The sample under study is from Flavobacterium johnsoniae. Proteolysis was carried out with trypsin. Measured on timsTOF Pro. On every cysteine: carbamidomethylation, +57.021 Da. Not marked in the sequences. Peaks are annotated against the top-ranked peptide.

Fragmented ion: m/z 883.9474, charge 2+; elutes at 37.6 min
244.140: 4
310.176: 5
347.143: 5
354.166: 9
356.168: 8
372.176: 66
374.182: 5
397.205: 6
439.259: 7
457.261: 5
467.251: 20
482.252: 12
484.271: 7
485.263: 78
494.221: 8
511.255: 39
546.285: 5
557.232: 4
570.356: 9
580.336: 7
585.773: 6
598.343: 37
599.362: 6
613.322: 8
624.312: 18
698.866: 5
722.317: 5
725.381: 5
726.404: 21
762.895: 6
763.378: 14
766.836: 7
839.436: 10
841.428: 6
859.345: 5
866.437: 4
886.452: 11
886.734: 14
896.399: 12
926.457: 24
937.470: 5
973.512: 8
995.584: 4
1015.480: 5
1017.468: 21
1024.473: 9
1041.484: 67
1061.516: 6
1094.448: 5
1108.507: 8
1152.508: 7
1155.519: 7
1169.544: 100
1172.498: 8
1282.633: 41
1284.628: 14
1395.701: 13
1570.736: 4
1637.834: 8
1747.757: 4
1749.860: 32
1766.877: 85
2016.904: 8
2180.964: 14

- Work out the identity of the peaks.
  310.18 = y2 | 397.21 = y3 | 511.26 = y4 | 725.38 = y6 | 839.44 = y7 | 926.46 = y8 | 1041.48 = y9 | 1169.54 = y10 | 1282.63 = y11 | 1395.70 = y12 | 1637.83 = y14 | 372.18 = b3 | 485.26 = b4 | 598.34 = b5 | 726.40 = b6 | 841.43 = b7 | 494.22 = y4-NH3 | 1152.51 = y10-NH3 | 354.17 = b3-H2O | 467.25 = b4-H2O | 580.34 = b5-H2O | 1766.88 = parent

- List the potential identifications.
  1) ELEIIQDSNTLNSYK, 99%